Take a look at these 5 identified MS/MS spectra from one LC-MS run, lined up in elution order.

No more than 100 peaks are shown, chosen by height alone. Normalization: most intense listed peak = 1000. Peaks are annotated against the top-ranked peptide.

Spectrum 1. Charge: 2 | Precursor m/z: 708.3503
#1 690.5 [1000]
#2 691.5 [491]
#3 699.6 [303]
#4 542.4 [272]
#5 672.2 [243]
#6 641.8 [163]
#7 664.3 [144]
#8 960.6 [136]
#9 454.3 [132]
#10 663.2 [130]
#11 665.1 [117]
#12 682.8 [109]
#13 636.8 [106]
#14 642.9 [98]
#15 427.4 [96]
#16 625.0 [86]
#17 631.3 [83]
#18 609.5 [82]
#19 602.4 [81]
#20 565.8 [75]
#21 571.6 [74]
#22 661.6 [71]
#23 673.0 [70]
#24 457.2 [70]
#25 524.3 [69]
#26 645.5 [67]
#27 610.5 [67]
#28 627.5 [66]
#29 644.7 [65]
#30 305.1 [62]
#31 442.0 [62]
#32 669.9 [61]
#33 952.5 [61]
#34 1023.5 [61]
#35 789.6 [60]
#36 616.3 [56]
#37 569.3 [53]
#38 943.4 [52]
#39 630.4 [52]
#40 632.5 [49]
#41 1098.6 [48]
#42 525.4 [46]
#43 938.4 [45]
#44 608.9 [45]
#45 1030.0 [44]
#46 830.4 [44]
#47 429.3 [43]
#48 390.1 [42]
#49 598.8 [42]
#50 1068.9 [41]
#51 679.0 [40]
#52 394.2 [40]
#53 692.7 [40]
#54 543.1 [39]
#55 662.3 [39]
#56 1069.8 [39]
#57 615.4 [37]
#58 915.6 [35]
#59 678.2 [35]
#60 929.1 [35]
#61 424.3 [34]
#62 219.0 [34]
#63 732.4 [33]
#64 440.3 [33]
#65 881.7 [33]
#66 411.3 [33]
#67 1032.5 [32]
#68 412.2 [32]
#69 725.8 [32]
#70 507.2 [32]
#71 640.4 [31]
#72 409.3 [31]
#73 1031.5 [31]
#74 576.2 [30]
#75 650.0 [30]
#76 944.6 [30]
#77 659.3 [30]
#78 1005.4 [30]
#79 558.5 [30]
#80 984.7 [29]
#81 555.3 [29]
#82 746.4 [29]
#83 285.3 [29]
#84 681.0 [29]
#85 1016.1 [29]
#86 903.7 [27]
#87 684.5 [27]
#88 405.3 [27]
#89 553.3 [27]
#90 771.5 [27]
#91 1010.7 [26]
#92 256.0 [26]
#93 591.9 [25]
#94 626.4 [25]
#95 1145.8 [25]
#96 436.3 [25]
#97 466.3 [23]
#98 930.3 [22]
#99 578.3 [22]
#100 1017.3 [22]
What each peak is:
mz,ion
690.5,y6
1005.4,y9 +DEA
411.3,b3 +R(+10)ML
1031.5,b9
631.3,b11^2 +ET
394.2,b3-17
699.6,prec-18^2
691.5,y6+i
Sequence: R(+10)MLDEAGFTETK(+8) (fairly confident)
Theoretical neutral mass: 1414.6881 Da
Explained intensity: 28%
Source protein: Nicotinate phosphoribosyltransferase (nadC, A0A0H3K9A0)
Measured neutral mass: 1414.686 Da

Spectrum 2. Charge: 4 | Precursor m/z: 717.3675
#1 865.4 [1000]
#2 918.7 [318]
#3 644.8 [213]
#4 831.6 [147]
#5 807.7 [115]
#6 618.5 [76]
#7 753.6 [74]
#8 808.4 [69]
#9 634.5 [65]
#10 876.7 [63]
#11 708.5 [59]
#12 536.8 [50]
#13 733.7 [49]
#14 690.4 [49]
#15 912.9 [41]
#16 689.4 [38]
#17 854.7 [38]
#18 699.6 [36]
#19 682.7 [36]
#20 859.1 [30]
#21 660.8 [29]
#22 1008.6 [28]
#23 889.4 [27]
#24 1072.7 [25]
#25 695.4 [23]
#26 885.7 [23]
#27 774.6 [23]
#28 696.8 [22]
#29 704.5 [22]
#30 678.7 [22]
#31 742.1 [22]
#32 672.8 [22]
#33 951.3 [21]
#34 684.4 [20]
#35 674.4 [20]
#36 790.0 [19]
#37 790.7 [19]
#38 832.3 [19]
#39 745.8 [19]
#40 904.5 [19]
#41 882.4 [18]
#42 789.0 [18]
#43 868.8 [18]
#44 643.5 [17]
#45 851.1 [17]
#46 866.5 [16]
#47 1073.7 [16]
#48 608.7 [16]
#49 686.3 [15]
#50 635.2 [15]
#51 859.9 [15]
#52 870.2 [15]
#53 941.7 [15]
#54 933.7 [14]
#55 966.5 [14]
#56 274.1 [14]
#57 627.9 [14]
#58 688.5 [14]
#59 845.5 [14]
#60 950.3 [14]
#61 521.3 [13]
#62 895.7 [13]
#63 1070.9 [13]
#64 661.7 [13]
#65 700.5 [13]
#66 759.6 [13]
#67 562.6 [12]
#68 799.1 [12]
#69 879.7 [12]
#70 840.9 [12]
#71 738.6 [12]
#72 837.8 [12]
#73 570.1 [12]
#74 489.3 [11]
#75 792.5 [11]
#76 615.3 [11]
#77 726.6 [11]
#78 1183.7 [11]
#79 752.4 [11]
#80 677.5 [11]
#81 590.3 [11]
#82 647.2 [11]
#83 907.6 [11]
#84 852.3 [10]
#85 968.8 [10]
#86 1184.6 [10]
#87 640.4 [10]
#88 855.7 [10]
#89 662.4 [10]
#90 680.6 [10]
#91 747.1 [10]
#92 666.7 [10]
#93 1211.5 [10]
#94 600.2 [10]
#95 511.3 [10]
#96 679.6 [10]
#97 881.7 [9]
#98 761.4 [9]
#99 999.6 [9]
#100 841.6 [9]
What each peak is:
mz,ion
1072.7,y9
536.8,y9^2
618.5,y10^2 +Y
733.7,y12^2 +TE
854.7,y14^2 +EI
951.3,y16^2 +GK(+8)
634.5,y16^3
1008.6,y17^2 +D
753.6,y19^3 +EL
831.6,y21^3 +AY
865.4,y22^3 +T
918.7,y23^3 +C(cam)
644.8,b11^2
807.7,b14-18^2 or y20^3
1073.7,y9+i
Sequence: IC(cam)TAYELDGK(+8)EITEYPANLDQLK(+8)R(+10) (confident)
Theoretical neutral mass: 2865.4429 Da
Explained intensity: 60%
Source protein: Adenylosuccinate synthetase (purA, P65884)
Measured neutral mass: 2865.441 Da

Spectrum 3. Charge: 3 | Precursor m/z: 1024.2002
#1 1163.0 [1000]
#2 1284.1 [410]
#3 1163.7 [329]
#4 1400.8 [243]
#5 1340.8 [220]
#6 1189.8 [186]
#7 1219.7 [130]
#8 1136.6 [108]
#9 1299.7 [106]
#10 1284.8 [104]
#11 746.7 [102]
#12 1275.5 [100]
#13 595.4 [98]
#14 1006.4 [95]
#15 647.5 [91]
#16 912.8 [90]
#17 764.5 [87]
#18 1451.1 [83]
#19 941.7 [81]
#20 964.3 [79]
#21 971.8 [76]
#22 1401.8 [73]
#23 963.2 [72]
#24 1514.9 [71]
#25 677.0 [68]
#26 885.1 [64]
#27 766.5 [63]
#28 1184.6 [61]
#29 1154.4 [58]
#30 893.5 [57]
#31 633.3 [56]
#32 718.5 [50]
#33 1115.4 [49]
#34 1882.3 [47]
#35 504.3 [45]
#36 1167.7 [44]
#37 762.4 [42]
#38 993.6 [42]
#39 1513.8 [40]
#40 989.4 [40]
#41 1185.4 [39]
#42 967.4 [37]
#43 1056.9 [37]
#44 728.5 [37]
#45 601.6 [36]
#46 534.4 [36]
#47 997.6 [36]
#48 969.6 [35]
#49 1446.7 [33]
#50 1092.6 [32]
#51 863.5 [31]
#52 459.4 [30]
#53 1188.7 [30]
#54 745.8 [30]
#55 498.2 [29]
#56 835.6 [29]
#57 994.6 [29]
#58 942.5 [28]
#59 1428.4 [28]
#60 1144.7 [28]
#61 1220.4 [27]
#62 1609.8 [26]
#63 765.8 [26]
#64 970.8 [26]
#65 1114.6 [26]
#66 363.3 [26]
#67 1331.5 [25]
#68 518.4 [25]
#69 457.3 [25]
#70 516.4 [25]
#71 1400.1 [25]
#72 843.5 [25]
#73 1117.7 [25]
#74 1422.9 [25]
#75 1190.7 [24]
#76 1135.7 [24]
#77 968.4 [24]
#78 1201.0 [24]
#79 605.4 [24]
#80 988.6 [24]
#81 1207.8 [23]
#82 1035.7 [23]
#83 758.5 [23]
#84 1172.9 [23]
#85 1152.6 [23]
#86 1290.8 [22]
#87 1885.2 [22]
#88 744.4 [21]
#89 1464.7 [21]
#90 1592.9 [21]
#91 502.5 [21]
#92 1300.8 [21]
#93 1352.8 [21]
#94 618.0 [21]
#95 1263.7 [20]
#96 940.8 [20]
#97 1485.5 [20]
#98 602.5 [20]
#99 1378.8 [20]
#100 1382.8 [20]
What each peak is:
mz,ion
1092.6,y10
1189.8,y11 +P
595.4,y11^2
1352.8,y12 +Y
964.3,y17^2
1114.6,y20^2 +DAD
1163.0,y21^2 +P
1219.7,y22^2 +I
1284.1,y23^2 +E
1340.8,y24^2 +I
1451.1,y26^2 +GY
504.3,b5
633.3,b6 +E
746.7,b7 +I
843.5,b8 +P
941.7,b17^2
1275.5,y23-18^2
728.5,b7-18
1190.7,y11+i
Sequence: VAGYIEIPDADIK(+8)EPVYPGPATPEQLNR(+10) (confident)
Theoretical neutral mass: 3069.5778 Da
Explained intensity: 43%
Source protein: Sortase A, peptide LPXTG peptidoglycan transferase (srtA, A0A0H3KAK1)
Measured neutral mass: 3069.579 Da

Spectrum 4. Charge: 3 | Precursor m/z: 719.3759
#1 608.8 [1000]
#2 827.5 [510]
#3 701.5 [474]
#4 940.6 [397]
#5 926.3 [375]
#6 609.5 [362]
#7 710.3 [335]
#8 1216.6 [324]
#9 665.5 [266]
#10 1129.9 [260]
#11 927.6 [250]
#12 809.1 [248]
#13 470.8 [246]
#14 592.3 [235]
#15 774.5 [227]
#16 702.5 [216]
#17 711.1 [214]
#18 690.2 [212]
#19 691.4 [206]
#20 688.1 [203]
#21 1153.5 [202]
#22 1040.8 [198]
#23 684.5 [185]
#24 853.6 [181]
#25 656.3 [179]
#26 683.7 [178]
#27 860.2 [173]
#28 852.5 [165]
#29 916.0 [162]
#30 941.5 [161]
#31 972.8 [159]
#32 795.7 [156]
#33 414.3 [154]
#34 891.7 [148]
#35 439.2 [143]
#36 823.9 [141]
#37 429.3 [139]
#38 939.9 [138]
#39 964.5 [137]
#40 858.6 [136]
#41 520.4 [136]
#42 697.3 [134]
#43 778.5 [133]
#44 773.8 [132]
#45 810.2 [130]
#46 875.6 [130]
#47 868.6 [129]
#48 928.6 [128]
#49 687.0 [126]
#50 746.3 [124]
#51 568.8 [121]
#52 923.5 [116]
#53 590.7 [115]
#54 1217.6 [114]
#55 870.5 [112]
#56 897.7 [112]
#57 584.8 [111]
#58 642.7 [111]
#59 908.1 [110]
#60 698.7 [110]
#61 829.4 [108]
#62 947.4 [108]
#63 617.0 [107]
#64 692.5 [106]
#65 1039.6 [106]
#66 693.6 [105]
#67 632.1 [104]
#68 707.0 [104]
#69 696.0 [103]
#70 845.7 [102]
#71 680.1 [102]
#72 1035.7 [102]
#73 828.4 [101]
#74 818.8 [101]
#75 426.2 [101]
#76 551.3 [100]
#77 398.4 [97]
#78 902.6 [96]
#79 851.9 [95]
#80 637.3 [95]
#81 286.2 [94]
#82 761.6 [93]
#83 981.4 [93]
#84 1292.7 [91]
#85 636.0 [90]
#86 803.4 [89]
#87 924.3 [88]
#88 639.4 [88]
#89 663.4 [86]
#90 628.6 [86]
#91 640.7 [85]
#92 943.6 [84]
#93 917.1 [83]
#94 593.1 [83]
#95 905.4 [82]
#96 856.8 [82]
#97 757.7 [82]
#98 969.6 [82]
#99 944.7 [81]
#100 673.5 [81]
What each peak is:
mz,ion
429.3,y3 +EDR(+10)
592.3,y4 +Y
691.4,y5 +V
1216.6,y10
608.8,y10^2
665.5,y11^2 +I
827.5,b8
940.6,b9 +I
470.8,b9^2
568.8,b11^2 +PV
690.2,b13^2 +EI
697.3,b7-17
778.5,y13^2 or y6
593.1,y4+i
692.5,y5+i
828.4,b8+i
941.5,b9+i
1217.6,y10+i
Sequence: TQDQAGLIIPVEISVYEDR(+10) (fairly confident)
Theoretical neutral mass: 2155.1036 Da
Explained intensity: 28%
Source protein: Large ribosomal subunit protein uL11 (rplK, P0A0F1)
Measured neutral mass: 2155.106 Da

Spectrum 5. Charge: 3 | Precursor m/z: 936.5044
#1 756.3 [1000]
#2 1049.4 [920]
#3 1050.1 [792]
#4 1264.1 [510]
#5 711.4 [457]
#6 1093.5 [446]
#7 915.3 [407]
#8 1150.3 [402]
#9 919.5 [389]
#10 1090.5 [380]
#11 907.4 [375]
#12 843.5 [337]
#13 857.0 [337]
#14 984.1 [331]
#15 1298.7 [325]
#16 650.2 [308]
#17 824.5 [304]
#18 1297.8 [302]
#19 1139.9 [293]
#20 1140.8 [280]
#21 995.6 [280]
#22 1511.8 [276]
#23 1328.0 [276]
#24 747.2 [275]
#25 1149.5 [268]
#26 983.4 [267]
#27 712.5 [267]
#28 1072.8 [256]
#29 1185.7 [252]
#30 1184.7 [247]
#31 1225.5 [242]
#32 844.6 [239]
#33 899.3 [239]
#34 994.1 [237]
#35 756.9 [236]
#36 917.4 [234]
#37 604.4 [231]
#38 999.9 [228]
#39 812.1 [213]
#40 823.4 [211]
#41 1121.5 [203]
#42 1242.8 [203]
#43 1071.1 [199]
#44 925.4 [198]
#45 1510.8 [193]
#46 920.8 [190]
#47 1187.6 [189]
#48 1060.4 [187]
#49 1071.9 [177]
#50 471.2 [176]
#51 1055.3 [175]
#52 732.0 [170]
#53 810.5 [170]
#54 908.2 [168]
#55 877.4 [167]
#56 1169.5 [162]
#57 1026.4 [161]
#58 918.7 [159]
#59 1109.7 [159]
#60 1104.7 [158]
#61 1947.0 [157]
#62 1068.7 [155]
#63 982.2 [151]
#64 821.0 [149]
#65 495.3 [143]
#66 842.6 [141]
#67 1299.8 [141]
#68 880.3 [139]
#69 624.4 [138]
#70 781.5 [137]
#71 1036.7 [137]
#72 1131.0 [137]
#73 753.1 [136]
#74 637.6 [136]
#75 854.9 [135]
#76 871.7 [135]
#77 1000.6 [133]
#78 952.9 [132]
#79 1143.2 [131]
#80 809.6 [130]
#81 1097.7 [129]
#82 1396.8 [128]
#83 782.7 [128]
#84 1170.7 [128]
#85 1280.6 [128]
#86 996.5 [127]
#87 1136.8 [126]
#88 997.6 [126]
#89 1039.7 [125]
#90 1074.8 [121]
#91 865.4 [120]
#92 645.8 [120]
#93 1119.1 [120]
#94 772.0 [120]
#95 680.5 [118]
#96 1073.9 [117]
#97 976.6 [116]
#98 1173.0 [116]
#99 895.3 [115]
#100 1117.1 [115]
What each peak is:
mz,ion
624.4,y6
711.4,y7 +S
810.5,y8 +V
995.6,y10 +GQ
1298.7,y13 +MAT
650.2,y13^2
1510.8,y15 +PD
756.3,y15^2
983.4,y19^2
843.5,b7
1184.7,b10 +PML
1297.8,b11 +I
821.0,b14^2 +PDM
907.4,b16^2 +AT
1049.4,b19^2 +GQV
1149.5,b21^2 +SI
712.5,y7+i
996.5,y10+i
1299.8,y13+i
Sequence: R(+10)VSPFFVPMLIPDMATGQVSIDLGAK(+8) (fairly confident)
Theoretical neutral mass: 2806.4880 Da
Explained intensity: 28%
Measured neutral mass: 2806.491 Da

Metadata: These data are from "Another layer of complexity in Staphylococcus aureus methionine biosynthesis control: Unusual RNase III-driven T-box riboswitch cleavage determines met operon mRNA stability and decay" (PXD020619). Sample species: Staphylococcus aureus subsp. aureus str. Newman. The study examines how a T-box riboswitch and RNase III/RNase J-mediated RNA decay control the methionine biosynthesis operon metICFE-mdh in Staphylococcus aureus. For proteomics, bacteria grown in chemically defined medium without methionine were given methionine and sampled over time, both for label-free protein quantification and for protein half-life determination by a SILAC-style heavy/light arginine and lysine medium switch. The sample was digested using trypsin. Fragmentation: CID. The fragment scans are low resolution (about ±0.5 m/z).